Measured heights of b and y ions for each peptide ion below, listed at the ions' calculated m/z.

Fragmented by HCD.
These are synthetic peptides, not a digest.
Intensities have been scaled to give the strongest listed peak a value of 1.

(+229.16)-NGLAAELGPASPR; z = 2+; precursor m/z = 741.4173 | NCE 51
  175.119 → 0.67 = y1
  272.172 → 0.35 = y2
  344.213 → 0.70 = b1
  359.204 → 0.13 = y3
  401.235 → 0.93 = b2
  430.241 → 0.03 = y4
  514.319 → 0.86 = b3
  527.294 → 0.09 = y5
  584.315 → 0.09 = y6
  585.356 → 1.00 = b4
  656.393 → 0.59 = b5
  697.399 → 0.13 = y7
  785.435 → 0.61 = b6
  897.479 → 0.02 = y9
  898.520 → 0.05 = b7
  955.541 → 0.09 = b8
  1138.621 → 0.02 = y12

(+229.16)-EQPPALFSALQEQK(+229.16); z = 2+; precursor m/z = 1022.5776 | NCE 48
  359.213 → 1.00 = b1
  376.276 → 0.13 = y1
  487.271 → 0.40 = b2
  504.334 → 0.10 = y2
  584.324 → 0.08 = b3
  633.377 → 0.05 = y3
  681.377 → 0.01 = b4
  752.414 → 0.07 = b5
  761.435 → 0.03 = y4
  865.498 → 0.02 = b6
  874.520 → 0.01 = y5

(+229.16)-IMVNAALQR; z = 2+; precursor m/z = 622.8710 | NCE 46
  175.119 → 0.77 = y1
  303.178 → 0.13 = y2
  343.254 → 0.68 = b1
  416.262 → 0.08 = y3
  474.295 → 0.84 = b2
  487.299 → 0.08 = y4
  558.336 → 0.09 = y5
  573.363 → 0.53 = b3
  672.379 → 0.10 = y6
  687.406 → 1.00 = b4
  758.443 → 0.48 = b5
  771.447 → 0.07 = y7
  829.480 → 0.17 = b6
  902.488 → 0.14 = y8

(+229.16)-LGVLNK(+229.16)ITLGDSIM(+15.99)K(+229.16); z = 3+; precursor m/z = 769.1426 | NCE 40
  343.254 → 0.55 = b1
  376.276 → 0.55 = y1
  400.276 → 0.53 = b2
  499.344 → 0.60 = b3
  523.311 → 0.08 = y2
  542.368 → 0.81 = b6²⁺
  598.910 → 0.57 = b7²⁺
  612.428 → 0.30 = b4
  636.395 → 0.02 = y3
  649.434 → 0.51 = b8²⁺
  705.976 → 0.23 = b9²⁺
  723.427 → 0.10 = y4
  726.471 → 0.29 = b5
  734.487 → 0.15 = b10²⁺
  792.000 → 1.00 = b11²⁺
  835.516 → 0.37 = b12²⁺
  838.454 → 0.01 = y5
  847.500 → 0.02 = y11²⁺
  892.058 → 0.12 = b13²⁺
  895.476 → 0.06 = y6
  965.576 → 0.03 = b14²⁺
  1008.560 → 0.03 = y7
  1083.729 → 0.11 = b6
  1109.607 → 0.06 = y8
  1196.813 → 0.08 = b7
  1222.691 → 0.02 = y9
  1297.861 → 0.03 = b8
  1582.993 → 0.05 = b11
  1670.025 → 0.03 = b12

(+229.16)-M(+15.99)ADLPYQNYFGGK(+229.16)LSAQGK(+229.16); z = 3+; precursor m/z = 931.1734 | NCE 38
  376.276 → 0.57 = y1
  377.206 → 0.35 = b1
  433.297 → 0.85 = y2
  448.243 → 0.15 = b2
  561.356 → 0.57 = y3
  563.270 → 1.00 = b3
  595.387 → 0.16 = y7²⁺
  623.898 → 0.33 = y8²⁺
  632.393 → 0.47 = y4
  652.409 → 0.75 = y9²⁺
  676.354 → 0.78 = b4
  719.425 → 1.00 = y5
  725.943 → 0.43 = y10²⁺
  773.406 → 0.05 = b5
  807.474 → 0.40 = y11²⁺
  832.509 → 0.64 = y6
  864.496 → 0.33 = y12²⁺
  928.525 → 0.29 = y13²⁺
  936.470 → 0.12 = b6
  980.506 → 0.10 = b13²⁺
  1010.057 → 0.17 = y14²⁺
  1037.048 → 0.12 = b14²⁺
  1058.583 → 0.95 = y15²⁺
  1115.125 → 0.39 = y16²⁺
  1172.639 → 0.11 = y17²⁺
  1208.157 → 0.17 = y18²⁺
  1246.788 → 0.13 = y8
  1303.810 → 0.31 = y9
  1450.878 → 0.14 = y10

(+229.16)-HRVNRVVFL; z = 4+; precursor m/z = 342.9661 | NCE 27
  132.102 → 0.16 = y1
  262.169 → 0.01 = b2²⁺
  279.170 → 0.03 = y2
  298.186 → 0.42 = b5³⁺
  331.209 → 0.47 = b6³⁺
  364.231 → 1.00 = b7³⁺
  367.229 → 0.03 = b1
  413.254 → 0.57 = b8³⁺
  446.775 → 0.09 = b5²⁺
  496.309 → 0.05 = b6²⁺
  523.330 → 0.03 = b2
  545.843 → 0.19 = b7²⁺

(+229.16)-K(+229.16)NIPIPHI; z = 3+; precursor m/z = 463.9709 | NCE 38
  269.161 → 0.09 = y2
  294.218 → 0.01 = b1²⁺
  351.239 → 0.18 = b2²⁺
  366.214 → 0.09 = y3
  407.781 → 1.00 = b3²⁺
  456.308 → 0.15 = b4²⁺
  512.850 → 0.77 = b5²⁺
  814.555 → 0.02 = b3

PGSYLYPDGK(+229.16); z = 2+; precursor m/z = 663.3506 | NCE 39
  155.081 → 0.23 = b2
  242.114 → 0.52 = b3
  376.276 → 0.20 = y1
  405.177 → 0.29 = b4
  433.297 → 0.89 = y2
  518.261 → 0.10 = b5
  548.324 → 0.15 = y3
  645.377 → 1.00 = y4
  808.440 → 0.22 = y5
  921.524 → 0.04 = y6
  1171.620 → 0.04 = y8

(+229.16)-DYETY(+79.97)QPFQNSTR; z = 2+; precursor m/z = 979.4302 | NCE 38
  175.119 → 0.31 = y1
  276.167 → 0.14 = y2
  345.197 → 1.00 = b1
  363.199 → 0.15 = y3
  477.242 → 0.22 = y4
  508.260 → 0.29 = b2
  605.300 → 0.24 = y5
  637.303 → 0.49 = b3
  738.351 → 0.29 = b4
  752.369 → 0.05 = y6
  849.421 → 0.50 = y7
  977.480 → 0.13 = y8
  981.380 → 0.19 = b5
  1109.439 → 0.45 = b6
  1220.510 → 0.07 = y9
  1321.557 → 0.11 = y10
  1353.560 → 0.08 = b8
  1481.619 → 0.04 = b9
  1595.662 → 0.05 = b10
  1613.663 → 0.14 = y12
  1783.741 → 0.04 = b12

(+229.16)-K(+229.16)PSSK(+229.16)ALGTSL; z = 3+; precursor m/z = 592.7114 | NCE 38
  132.102 → 0.15 = y1
  219.134 → 0.35 = y2
  294.218 → 1.00 = b1²⁺
  320.182 → 0.03 = y3
  342.744 → 0.04 = b2²⁺
  377.203 → 0.02 = y4
  386.260 → 0.07 = b3²⁺
  429.776 → 0.06 = b4²⁺
  490.287 → 0.01 = y5
  561.324 → 0.01 = y6
  595.353 → 0.10 = y10²⁺
  608.405 → 0.20 = b5²⁺
  643.924 → 0.19 = b6²⁺
  700.466 → 0.22 = b7²⁺
  728.976 → 0.19 = b8²⁺
  779.500 → 0.14 = b9²⁺
  823.016 → 0.04 = b10²⁺
  918.582 → 0.03 = y7
  1005.614 → 0.03 = y8
  1092.646 → 0.02 = y9
  1189.699 → 0.34 = y10

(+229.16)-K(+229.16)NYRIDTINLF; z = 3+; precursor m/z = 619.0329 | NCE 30
  166.086 → 0.18 = y1
  279.170 → 0.10 = y2
  510.821 → 0.01 = b4²⁺
  624.877 → 0.13 = b6²⁺
  675.401 → 0.07 = b7²⁺
  731.943 → 0.15 = b8²⁺
  788.964 → 1.00 = b9²⁺
  845.506 → 0.20 = b10²⁺

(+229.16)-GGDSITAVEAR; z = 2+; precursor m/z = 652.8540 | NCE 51
  175.119 → 1.00 = y1
  246.156 → 0.67 = y2
  287.192 → 0.31 = b1
  344.213 → 0.07 = b2
  375.199 → 0.04 = y3
  459.240 → 0.86 = b3
  545.304 → 0.07 = y5
  546.272 → 0.90 = b4
  646.352 → 0.03 = y6
  659.356 → 0.31 = b5
  759.436 → 0.05 = y7
  760.404 → 0.23 = b6
  831.441 → 0.08 = b7
  846.468 → 0.07 = y8

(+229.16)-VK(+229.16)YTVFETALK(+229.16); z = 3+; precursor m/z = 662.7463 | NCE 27
  329.239 → 0.22 = b1
  331.226 → 0.06 = y4²⁺
  376.276 → 0.90 = y1
  425.284 → 0.10 = b3²⁺
  475.807 → 0.37 = b4²⁺
  489.360 → 0.90 = y2
  525.342 → 0.90 = b5²⁺
  560.397 → 0.51 = y3
  598.876 → 0.70 = b6²⁺
  661.445 → 0.71 = y4
  713.921 → 0.87 = b8²⁺
  749.440 → 1.00 = b9²⁺
  790.487 → 0.37 = y5
  805.982 → 0.24 = b10²⁺
  829.500 → 0.15 = y10²⁺
  937.556 → 0.44 = y6
  1036.624 → 0.08 = y7